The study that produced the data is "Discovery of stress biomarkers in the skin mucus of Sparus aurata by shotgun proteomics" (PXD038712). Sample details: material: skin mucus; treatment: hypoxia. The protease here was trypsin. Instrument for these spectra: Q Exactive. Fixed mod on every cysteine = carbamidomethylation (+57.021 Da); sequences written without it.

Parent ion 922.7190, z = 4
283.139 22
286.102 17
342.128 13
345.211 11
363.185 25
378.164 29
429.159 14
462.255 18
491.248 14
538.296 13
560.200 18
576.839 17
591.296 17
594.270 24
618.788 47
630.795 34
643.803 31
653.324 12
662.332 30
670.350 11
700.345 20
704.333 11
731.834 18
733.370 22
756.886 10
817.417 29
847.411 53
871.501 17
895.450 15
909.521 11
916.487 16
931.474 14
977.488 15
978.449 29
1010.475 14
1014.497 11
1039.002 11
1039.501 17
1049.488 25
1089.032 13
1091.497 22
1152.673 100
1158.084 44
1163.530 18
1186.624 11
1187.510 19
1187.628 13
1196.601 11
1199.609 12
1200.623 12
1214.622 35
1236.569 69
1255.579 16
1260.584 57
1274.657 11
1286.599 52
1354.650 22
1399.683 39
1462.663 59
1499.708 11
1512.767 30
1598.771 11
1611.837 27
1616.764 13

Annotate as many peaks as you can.
y3 +TDK: 363.185
y4 +V: 462.255
y5 +E: 591.296
y6 +A: 662.332
y7 +A: 733.370
y8 +N: 847.411
y9 +M: 978.449
y10 +A: 1049.488
y11 +N: 1163.530
y12 +P: 1260.584
y12(2+): 630.795
y15 +QDL: 1616.764
y19(2+): 1039.002
b10(2+): 594.270
b11 +V: 1286.599
b11(2+): 643.803
b12 +L: 1399.683
b12(2+): 700.345
b13 +L: 1512.767
b13(2+): 756.886
b14 +V: 1611.837
b20(2+): 1158.084
b21(2+) +L: 1214.622
int(PNA): 283.139
y19(2+) isotope: 1039.501

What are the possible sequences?
MLNEDELRDAVLLVFANKQDLPNAMNAAEVTDK
P(correct): 99%

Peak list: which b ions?
b10, b11, b12, b13, b14, b20 and b21.